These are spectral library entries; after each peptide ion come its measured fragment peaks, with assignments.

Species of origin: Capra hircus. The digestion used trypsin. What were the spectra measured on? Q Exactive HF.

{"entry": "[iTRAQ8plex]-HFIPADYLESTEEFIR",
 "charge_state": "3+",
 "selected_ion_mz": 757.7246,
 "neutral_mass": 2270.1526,
 "x": [110.07, 136.08, 141.10, 145.10, 147.11, 147.41, 169.10, 171.35, 175.12, 201.18, 219.19, 221.19, 221.64, 227.43, 234.72, 284.13, 295.17, 305.21, 351.71, 414.27, 419.19, 442.27, 493.28, 533.82, 561.34, 589.34, 674.42, 702.42, 703.41, 794.41, 881.44, 985.54, 992.46, 1010.48, 1286.64],
 "h": [41.0, 90.6, 24.1, 13.7, 28.3, 16.4, 20.6, 21.0, 57.0, 16.6, 22.2, 17.3, 61.2, 68.4, 17.6, 98.6, 37.1, 17.9, 19.1, 24.5, 16.5, 100.0, 16.2, 18.2, 31.7, 83.9, 15.2, 72.9, 17.6, 25.6, 51.6, 19.7, 19.4, 41.7, 17.4],
 "annotation": ["immonium H", "immonium Y", "", "", "", "", "", "", "y(1)", "", "", "", "b(1)++", "", "", "int PAD", "b(2)++", "whole tag", "b(3)++", "a(1)", "", "b(1)", "b(6)++", "", "a(2)", "b(2)", "a(3)", "b(3)", "", "y(6)", "y(7)", "b(6)", "y(8)-H2O", "y(8)", "y(10)"]}
Certainty: 99%

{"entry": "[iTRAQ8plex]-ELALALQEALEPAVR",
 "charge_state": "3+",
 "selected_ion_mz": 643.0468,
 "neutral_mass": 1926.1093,
 "x": [101.07, 102.06, 131.12, 136.08, 157.13, 158.09, 169.10, 175.12, 185.13, 227.42, 241.08, 242.15, 257.16, 258.11, 268.17, 305.21, 309.69, 366.23, 397.21, 401.75, 425.26, 434.25, 442.28, 451.31, 547.34, 553.30, 571.32, 590.38, 617.37, 618.37, 684.40, 703.46, 730.46, 731.46, 755.44, 802.49, 884.49, 915.58, 995.51, 1012.54],
 "h": [17.1, 6.3, 6.2, 6.9, 16.2, 7.7, 15.4, 30.0, 10.1, 10.4, 5.2, 8.1, 6.9, 9.3, 8.4, 7.3, 7.5, 11.6, 6.3, 9.0, 16.3, 37.0, 80.2, 5.6, 43.8, 6.6, 19.3, 10.0, 8.6, 100.0, 28.9, 6.3, 5.6, 67.1, 30.4, 69.0, 34.3, 10.4, 8.9, 13.7],
 "annotation": ["immonium Q", "immonium E", "", "", "int LA-CO", "y(1)-NH3", "int PA", "y(1)", "int LA", "", "", "int LQ", "y(2)-NH3", "int QE", "int PAV", "whole tag", "", "", "", "", "y(4)-NH3", "b(1)", "y(4)", "", "b(2)", "y(5)-H2O", "y(5)", "a(3)", "", "b(3)", "y(6)", "a(4)", "", "b(4)", "y(7)", "b(5)", "y(8)", "b(6)", "y(9)-NH3", "y(9)"]}
Certainty: 90%

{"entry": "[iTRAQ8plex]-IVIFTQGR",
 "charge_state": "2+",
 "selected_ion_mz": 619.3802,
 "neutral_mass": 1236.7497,
 "x": [101.07, 112.09, 141.09, 143.11, 145.10, 147.11, 158.09, 159.10, 163.11, 168.14, 175.12, 201.18, 203.18, 205.19, 213.16, 219.19, 221.19, 230.11, 232.14, 271.19, 304.22, 305.21, 326.15, 343.17, 390.30, 418.29, 444.22, 461.25, 517.36, 608.31, 630.45, 721.40, 820.47, 830.45, 933.55, 1017.57, 1019.58, 1091.66, 1095.65, 1097.66],
 "h": [8.7, 8.9, 8.4, 10.3, 18.7, 21.1, 12.6, 6.8, 10.0, 7.9, 25.2, 29.5, 22.1, 8.1, 22.0, 10.9, 6.5, 8.8, 7.3, 6.6, 10.6, 15.7, 10.3, 12.8, 14.5, 52.7, 10.6, 13.8, 28.2, 25.6, 11.2, 42.3, 67.3, 11.8, 100.0, 6.5, 7.9, 17.3, 14.9, 10.8],
 "annotation": ["immonium Q", "immonium R-NH3", "", "", "", "", "y(1)-NH3", "", "", "", "y(1)", "", "", "", "int VI", "", "", "int TQ", "y(2)", "", "", "", "", "y(3)-NH3", "a(1)", "b(1)", "y(4)-NH3", "y(4)", "b(2)", "y(5)", "b(3)", "y(6)", "y(7)", "", "", "", "", "", "", ""]}
Certainty: 99%

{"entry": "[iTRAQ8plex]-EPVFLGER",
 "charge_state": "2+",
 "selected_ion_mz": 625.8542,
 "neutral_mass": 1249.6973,
 "x": [112.09, 141.09, 145.10, 147.11, 149.12, 158.09, 169.13, 175.12, 187.07, 197.13, 201.18, 203.18, 205.19, 219.19, 233.17, 304.22, 305.21, 344.15, 344.20, 361.18, 406.26, 427.24, 434.25, 457.23, 474.27, 604.31, 621.34, 630.37, 720.40, 777.44, 800.43, 817.46, 928.49, 946.50, 1032.52, 1090.58, 1102.60, 1104.60, 1108.61, 1110.61],
 "h": [5.2, 4.4, 6.1, 7.1, 5.1, 8.2, 10.9, 35.6, 4.0, 17.0, 13.0, 8.4, 7.4, 4.0, 4.5, 7.3, 4.3, 8.9, 18.0, 7.7, 9.4, 4.2, 51.3, 4.7, 9.9, 6.8, 16.7, 10.5, 7.6, 5.7, 7.2, 100.0, 13.3, 38.3, 4.1, 4.1, 6.0, 8.1, 10.1, 6.0],
 "annotation": ["immonium R-NH3", "", "", "", "", "y(1)-NH3", "int PV-CO", "y(1)", "int GE", "int PV", "", "", "", "", "", "", "", "y(3)-NH3", "int PVF", "y(3)", "a(1)", "", "b(1)", "", "y(4)", "y(5)-NH3", "y(5)", "b(3)", "y(6)", "b(4)", "y(7)-NH3", "y(7)", "", "", "", "", "", "", "", ""]}
Certainty: 99%